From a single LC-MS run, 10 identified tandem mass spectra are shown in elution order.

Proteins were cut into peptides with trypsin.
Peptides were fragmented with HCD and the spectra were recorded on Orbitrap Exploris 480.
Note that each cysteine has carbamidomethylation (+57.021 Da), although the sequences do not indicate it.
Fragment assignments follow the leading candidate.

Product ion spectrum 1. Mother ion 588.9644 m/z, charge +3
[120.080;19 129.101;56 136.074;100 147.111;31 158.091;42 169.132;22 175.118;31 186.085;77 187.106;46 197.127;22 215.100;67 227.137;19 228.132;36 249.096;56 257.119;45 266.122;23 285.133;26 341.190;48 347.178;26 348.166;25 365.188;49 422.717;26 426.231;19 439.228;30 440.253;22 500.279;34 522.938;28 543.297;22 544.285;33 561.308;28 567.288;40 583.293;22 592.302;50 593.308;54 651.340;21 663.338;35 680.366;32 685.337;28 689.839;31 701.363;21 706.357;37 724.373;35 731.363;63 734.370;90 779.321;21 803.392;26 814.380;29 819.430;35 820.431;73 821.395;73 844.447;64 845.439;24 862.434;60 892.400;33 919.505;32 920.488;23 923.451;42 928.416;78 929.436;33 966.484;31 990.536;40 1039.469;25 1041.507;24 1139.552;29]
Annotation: y1 (147.111) | y3 (341.190) | y4 (440.253) | y6 (685.337) | y7 (814.380) | y8 (928.416) | y9 (1041.507) | b2 (266.122) | b3 (365.188) | b5 (561.308) | b6 (724.373) | y1-H2O (129.101) | b2-NH3 (249.096) | b3-H2O (347.178) | b3-NH3 (348.166) | b5-H2O (543.297) | b5-NH3 (544.285) | b6-H2O (706.357) | b7-H2O (819.430) | b7-NH3 (820.431) | p-NH3^3+ (583.293) | Imm-Y (136.074)
Match: QHVPVYINENMVGHK (secure)
Modified residues: none | Mass error: -3.6 ppm | Matched intensity: 36% | Residues whose order the peaks leave open: Q1-H2, P4-V5, N10-M11, G13-H14

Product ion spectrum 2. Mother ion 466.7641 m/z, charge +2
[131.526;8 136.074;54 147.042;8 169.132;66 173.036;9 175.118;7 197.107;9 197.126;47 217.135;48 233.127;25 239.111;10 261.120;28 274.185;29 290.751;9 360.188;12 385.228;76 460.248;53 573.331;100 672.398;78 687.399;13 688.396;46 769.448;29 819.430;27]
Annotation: y1 (175.118) | y2 (274.185) | y4 (460.248) | y5 (573.331) | y6 (672.398) | y7 (769.448) | y7^2+ (385.228) | b2 (261.120) | b3 (360.188) | a2 (233.127) | int PV-CO (169.132) | int PV (197.126) | Imm-Y (136.074)
Match: YPVIGEVR (secure)
Modified residues: none | Mass error: +1.0 ppm | Matched intensity: 76% | Residues whose order the peaks leave open: G5-E6

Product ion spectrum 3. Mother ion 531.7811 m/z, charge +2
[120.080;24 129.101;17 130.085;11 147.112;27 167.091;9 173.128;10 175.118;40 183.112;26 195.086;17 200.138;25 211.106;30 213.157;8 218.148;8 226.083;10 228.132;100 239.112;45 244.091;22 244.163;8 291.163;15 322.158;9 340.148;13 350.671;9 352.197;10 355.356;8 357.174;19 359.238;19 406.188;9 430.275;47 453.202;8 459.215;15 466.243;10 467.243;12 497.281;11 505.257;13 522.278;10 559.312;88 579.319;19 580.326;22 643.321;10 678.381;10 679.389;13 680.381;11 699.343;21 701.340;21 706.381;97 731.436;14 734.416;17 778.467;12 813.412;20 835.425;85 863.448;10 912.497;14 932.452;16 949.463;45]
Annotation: y1 (175.118) | y3 (359.238) | y4 (430.275) | y5 (559.312) | y6 (706.381) | y7 (835.425) | y8 (949.463) | b2 (228.132) | b3 (357.174) | y8-NH3 (932.452) | b2-NH3 (211.106) | b3-NH3 (340.148) | a2 (200.138) | int NE (244.091) | Imm-F (120.080)
Match: LNEFEAAIR (secure)
Modified residues: none | Mass error: -2.7 ppm | Matched intensity: 55% | Residues whose order the peaks leave open: A7-I8

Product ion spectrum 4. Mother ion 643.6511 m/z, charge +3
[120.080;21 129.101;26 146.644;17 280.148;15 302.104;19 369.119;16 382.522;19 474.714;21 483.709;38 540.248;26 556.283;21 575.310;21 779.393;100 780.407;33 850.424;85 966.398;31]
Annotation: y5 (575.310) | y7 (779.393) | y8 (850.424) | b8 (966.398) | b8^2+ (483.709) | b9^2+ (540.248) | Imm-F (120.080)
Match: HKEESPEELAGFTEAVR (probable)
Modified residues: none | Mass error: +2.0 ppm | Matched intensity: 63% | Residues whose order the peaks leave open: H1-E8, G11-F12, T13-R17

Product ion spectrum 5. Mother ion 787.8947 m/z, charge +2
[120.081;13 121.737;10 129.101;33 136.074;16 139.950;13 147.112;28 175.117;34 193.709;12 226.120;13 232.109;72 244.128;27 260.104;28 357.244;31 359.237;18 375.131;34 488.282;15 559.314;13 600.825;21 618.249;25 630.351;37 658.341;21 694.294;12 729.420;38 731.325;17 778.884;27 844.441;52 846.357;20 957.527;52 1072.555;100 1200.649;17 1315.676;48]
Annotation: y1 (175.117) | y3 (359.237) | y4 (488.282) | y5 (559.314) | y6 (630.351) | y7 (729.420) | y8 (844.441) | y9 (957.527) | y10 (1072.555) | y11 (1200.649) | y11^2+ (600.825) | y12 (1315.676) | y12^2+ (658.341) | b2 (260.104) | b3 (375.131) | b5 (618.249) | b6 (731.325) | b7 (846.357) | a2 (232.109) | p-H2O^2+ (778.884) | int DK (244.128)
Match: CVDKDIDVAAEALR (secure)
Modified residues: only the fixed ones | Mass error: -1.4 ppm | Matched intensity: 80% | Residues whose order the peaks leave open: C1-V2, A12-L13

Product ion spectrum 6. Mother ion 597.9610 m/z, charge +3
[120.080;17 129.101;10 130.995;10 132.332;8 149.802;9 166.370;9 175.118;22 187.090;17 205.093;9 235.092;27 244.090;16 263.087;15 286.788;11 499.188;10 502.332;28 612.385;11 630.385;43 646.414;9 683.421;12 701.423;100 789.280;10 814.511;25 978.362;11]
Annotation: y1 (175.118) | y4 (502.332) | y5 (630.385) | y6 (701.423) | y7 (814.511) | b2 (263.087) | b10 (978.362) | y5-H2O (612.385) | y6-H2O (683.421) | a2 (235.092) | int DQ (244.090)
Match: MMAESGGADQIAQTLIR (probable)
Modified residues: none | Mass error: -2.4 ppm | Matched intensity: 71% | Residues whose order the peaks leave open: A3-Q10, T14-I16

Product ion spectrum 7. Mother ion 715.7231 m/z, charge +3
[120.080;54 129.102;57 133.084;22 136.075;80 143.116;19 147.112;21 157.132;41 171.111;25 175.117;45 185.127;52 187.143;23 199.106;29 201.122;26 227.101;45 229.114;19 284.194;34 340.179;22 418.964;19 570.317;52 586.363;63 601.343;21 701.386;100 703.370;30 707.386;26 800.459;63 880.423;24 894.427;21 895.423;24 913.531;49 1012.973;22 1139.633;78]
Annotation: y1 (175.117) | y5 (586.363) | y6 (701.386) | y7 (800.459) | y8 (913.531) | y10 (1139.633) | y10^2+ (570.317) | b2 (185.127) | b3 (284.194) | a2 (157.132) | int AV-CO (143.116) | int AV (171.111) | int TP (199.106) | int PE (227.101) | Imm-Y (136.075)
Match: IAVIGGGSSYTPELVDGLIQR (probable)
Modified residues: none | Mass error: -0.1 ppm | Matched intensity: 64% | Residues whose order the peaks leave open: I1-A2, I4-T11, P12-E13, G17-Q20

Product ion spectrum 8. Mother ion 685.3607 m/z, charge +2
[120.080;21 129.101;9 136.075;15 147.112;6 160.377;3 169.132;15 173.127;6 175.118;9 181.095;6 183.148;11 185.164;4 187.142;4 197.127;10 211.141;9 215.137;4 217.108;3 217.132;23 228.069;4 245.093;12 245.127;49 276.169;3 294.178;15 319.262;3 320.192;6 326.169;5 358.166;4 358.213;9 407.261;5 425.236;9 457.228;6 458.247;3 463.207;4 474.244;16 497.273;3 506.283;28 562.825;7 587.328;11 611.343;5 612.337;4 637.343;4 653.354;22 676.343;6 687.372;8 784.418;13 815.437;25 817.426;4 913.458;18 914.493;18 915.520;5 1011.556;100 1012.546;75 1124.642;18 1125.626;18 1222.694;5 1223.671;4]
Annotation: y1 (147.112) | y2 (294.178) | y3 (407.261) | y5 (637.343) | y6 (784.418) | y7 (913.458) | y7^2+ (457.228) | y8 (1012.546) | y9 (1125.626) | b2 (245.093) | y1-H2O (129.101) | y2-H2O (276.169) | b2-CH4SO (181.095) | p-CH4SO^2+ (653.354) | p-H2O^2+ (676.343) | Imm-F (120.080)
Match: M[Oxidation]PIVEFTELFK (secure)
Modified residues: oxidation on M1 | Mass error: +5.0 ppm | Matched intensity: 34% | Residues whose order the peaks leave open: M1-P2, T7-E8
Likely interfering peptide: FPLPVEVIPMAR [z=2] - y1 (175.118) | b2 (245.127) | y4 (474.244) | y5 (587.328) | y7 (815.437) | y9 (1011.556) | y10 (1124.642)

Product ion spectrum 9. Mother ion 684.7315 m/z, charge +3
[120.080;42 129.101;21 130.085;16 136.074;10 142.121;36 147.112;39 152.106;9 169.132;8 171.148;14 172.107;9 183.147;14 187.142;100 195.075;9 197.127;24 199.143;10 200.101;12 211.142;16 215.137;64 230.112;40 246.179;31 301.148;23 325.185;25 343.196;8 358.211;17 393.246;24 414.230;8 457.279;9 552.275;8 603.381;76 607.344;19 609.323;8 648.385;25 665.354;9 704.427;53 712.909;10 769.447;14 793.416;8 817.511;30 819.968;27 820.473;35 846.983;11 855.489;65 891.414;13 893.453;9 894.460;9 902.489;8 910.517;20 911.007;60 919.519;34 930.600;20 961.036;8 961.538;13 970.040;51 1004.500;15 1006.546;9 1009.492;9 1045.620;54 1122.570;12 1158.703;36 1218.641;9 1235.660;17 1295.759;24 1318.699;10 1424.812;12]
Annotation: y1 (147.112) | y2 (246.179) | y3 (393.246) | y3^2+ (197.127) | y5 (603.381) | y6 (704.427) | y7 (817.511) | y8 (930.600) | y9 (1045.620) | y10 (1158.703) | y11 (1295.759) | y11^2+ (648.385) | y12 (1424.812) | y12^2+ (712.909) | y13^2+ (769.447) | y14^2+ (819.968) | y15^2+ (855.489) | y16^2+ (919.519) | y17^2+ (970.040) | b2 (215.137) | b3 (343.196) | b4 (414.230) | b8 (894.460) | b10 (1122.570) | b11 (1235.660) | y1-H2O (129.101) | y1-NH3 (130.085) | y16-H2O^2+ (910.517) | y16-NH3^2+ (911.007) | y17-H2O^2+ (961.036) | b3-H2O (325.185) | b11-H2O^2+ (609.323) | a2 (187.142) | int QA-CO (172.107) | int PL-CO (183.147) | int QA (200.101) | int PL (211.142) | int TQ (230.112) | int TQA (301.148) | int PLF (358.211) | int PLFV (457.279) | Imm-F (120.080) | y14^2+ iso1 (820.473) | y17-H2O^2+ iso1 (961.538)
Match: ITQATLEHLDLLTPLFVK (secure)
Modified residues: none | Mass error: +2.9 ppm | Matched intensity: 84% | Residues whose order the peaks leave open: P14-L15

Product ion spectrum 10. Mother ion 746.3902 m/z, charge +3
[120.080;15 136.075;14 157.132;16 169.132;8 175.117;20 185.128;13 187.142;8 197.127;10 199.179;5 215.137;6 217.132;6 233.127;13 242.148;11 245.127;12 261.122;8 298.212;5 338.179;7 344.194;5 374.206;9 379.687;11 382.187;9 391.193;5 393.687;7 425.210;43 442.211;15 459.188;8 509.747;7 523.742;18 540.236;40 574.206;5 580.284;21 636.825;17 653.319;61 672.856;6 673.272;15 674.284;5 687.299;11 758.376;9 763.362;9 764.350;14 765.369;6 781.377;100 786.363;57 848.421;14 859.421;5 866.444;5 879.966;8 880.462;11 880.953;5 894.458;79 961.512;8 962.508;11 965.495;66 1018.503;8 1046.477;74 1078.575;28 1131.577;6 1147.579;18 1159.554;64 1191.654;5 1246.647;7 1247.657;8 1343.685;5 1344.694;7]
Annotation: y1 (175.117) | y2 (338.179) | y3 (425.210) | y4 (540.236) | y5 (653.319) | y6 (781.377) | y6^2+ (391.193) | y7 (894.458) | y8 (965.495) | y9 (1078.575) | y10 (1191.654) | b6 (687.299) | b7 (786.363) | b9 (1046.477) | b10 (1159.554) | b12 (1343.685) | y6-H2O (763.362) | y6-NH3 (764.350) | y6-H2O^2+ (382.187) | int LA-CO (157.132) | int VP-CO (169.132) | int LA (185.128) | int VP (197.127) | int PY-CO (233.127) | int IQ (242.148) | int PY (261.122) | int LLA (298.212) | int PYL (374.206) | int PDVM[Oxidation] (459.188) | Imm-Y (136.075) | b12 iso1 (1344.694)
Match: LPDVM[Oxidation]DVPYLLAIQLDSYR (secure)
Modified residues: oxidation on M5 | Mass error: +1.7 ppm | Matched intensity: 72% | Residues whose order the peaks leave open: L1-D6, P8-Y9